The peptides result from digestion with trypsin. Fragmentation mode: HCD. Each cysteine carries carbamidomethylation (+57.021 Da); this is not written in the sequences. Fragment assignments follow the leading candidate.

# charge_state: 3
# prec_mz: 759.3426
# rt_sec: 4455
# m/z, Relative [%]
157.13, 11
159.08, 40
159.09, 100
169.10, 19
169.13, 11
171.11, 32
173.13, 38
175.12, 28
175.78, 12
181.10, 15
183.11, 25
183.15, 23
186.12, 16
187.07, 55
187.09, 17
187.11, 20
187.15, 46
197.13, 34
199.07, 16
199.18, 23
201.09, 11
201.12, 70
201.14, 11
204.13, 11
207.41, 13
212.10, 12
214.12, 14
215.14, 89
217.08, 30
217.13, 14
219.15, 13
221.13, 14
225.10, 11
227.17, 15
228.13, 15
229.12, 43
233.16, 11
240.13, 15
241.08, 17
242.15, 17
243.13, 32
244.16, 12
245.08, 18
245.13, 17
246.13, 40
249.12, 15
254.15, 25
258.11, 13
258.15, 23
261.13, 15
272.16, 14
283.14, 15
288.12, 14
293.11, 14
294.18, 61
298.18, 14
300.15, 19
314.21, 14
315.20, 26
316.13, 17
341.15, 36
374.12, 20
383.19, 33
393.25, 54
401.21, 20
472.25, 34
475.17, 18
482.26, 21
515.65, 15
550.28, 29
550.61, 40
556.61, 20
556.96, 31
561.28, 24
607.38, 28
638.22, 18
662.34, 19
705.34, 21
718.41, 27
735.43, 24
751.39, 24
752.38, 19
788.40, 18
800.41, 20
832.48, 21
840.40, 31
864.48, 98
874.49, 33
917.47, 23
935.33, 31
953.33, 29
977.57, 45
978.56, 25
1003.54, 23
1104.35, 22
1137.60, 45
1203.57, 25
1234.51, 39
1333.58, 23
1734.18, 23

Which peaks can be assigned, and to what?
| m/z | ion |
|---|---|
| 159.08 | a2 |
| 159.09 | Imm-W |
| 187.07 | b2 |
| 197.13 | y3 2+ |
| 288.12 | b3 |
| 294.18 | y2 |
| 314.21 | internal TIV |
| 374.12 | internal DEE |
| 393.25 | y3 |
| 475.17 | internal ETDE |
| 607.38 | y5 |
| 662.34 | y10 2+ |
| 718.41 | y6-NH3 |
| 864.48 | y7 |
| 935.33 | b8-H2O |
| 953.33 | b8 |
| 977.57 | y8 |
| 1137.60 | y9 |

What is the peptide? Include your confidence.
GETDEEYEWCIEQTIVFK
Conf.: 99%